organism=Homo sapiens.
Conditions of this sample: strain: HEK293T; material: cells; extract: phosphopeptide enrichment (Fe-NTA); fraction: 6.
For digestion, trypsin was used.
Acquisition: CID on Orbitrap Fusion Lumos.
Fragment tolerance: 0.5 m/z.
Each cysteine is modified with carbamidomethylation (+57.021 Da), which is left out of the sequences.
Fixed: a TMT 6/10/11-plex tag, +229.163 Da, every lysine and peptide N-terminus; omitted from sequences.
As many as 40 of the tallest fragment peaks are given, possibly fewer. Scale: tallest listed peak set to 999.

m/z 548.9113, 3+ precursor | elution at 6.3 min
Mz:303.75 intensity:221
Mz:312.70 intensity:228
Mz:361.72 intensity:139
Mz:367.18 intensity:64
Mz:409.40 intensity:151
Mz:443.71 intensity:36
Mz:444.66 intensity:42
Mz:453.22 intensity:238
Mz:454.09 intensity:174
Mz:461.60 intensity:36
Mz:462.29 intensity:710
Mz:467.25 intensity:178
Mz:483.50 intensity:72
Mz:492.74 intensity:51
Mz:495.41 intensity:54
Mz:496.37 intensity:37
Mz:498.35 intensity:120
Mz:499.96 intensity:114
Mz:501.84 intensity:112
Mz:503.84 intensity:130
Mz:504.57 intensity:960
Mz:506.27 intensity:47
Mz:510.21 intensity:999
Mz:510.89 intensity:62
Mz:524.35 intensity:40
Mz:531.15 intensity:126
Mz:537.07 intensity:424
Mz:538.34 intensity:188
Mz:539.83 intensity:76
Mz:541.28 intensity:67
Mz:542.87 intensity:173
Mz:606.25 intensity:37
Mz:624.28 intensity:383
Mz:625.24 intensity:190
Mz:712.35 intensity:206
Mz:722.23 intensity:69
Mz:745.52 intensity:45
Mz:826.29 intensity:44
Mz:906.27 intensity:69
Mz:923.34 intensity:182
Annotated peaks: {"409.40": "y_3 +FSR", "538.34": "y_4 +E", "712.35": "y_6 +SS", "826.29": "y_7 +N", "923.34": "y_8 +P", "462.29": "y_8^2+", "367.18": "b_1 +H", "541.28": "b_3 +SS", "722.23": "b_4 +T(ph)", "467.25": "b_6^2+ +PN", "510.89": "b_7^2+ +S", "453.22": "y_8-18^2+", "503.84": "y_9-98^2+", "624.28": "b_4-98", "312.70": "b_4-98^2+", "461.60": "b_7-98^2+", "501.84": "b_7-18^2+", "542.87": "precursor-18^3+"}
Leading candidate: HSST(ph)PNSSEFSR
Reliability: 0.85
Alternatives: HS(ph)STPNSSEFSR (0.05); HSS(ph)TPNSSEFSR (0.05)
The site of the modification is ambiguous.
Formula: C62[13C]4H103N19[15N]O27P
Monoisotopic mass: 1643.7144 Da
Mass error: -1.4 ppm
Matched intensity: 44%
Backbone bonds with an ion: 8 of 11
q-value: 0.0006
Source protein: Protein SREK1IP1 (SREK1IP1, Q8N9Q2)
Position in protein: 143-154
Taxon: Homo sapiens
Residues the ladder does not order: F10-R12